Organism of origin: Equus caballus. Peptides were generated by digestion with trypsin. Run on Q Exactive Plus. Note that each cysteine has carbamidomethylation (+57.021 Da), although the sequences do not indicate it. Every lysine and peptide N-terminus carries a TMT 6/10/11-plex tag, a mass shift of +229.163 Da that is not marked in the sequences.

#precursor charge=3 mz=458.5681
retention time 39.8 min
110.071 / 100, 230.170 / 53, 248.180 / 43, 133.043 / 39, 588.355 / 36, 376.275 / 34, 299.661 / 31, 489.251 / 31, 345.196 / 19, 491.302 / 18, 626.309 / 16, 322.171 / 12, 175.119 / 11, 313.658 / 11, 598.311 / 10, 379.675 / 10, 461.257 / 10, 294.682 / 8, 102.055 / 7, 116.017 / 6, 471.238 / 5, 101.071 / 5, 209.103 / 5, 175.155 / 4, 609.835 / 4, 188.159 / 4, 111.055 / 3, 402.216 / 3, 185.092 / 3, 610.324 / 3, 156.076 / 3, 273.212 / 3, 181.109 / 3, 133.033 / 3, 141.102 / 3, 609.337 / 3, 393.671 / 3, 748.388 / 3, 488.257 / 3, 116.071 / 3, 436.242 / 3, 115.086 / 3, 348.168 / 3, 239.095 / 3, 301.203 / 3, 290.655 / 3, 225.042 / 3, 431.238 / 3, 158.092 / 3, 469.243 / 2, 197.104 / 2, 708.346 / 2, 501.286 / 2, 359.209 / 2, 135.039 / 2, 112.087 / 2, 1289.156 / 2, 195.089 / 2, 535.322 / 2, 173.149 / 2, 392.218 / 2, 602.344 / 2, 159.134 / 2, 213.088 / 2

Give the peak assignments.
376.28: y1 +K, 491.30: y2 +D, 588.36: y3 +P, 294.68: y3 2+, 748.39: y4 +C, 345.20: b1 +N(deam), 402.22: b2 +G, 489.25: b3 +S, 626.31: b4 +H, 313.66: b4 2+, 393.67: b5 2+ +C, 471.24: b3-H2O, 461.26: a3, 598.31: a4, 185.09: internal-PD-CO, 213.09: internal-PD, 110.07: imm H, 133.04: imm C(cam), 230.17: tag ion

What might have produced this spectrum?
N(deam)GSHCPDK
Confidence: confident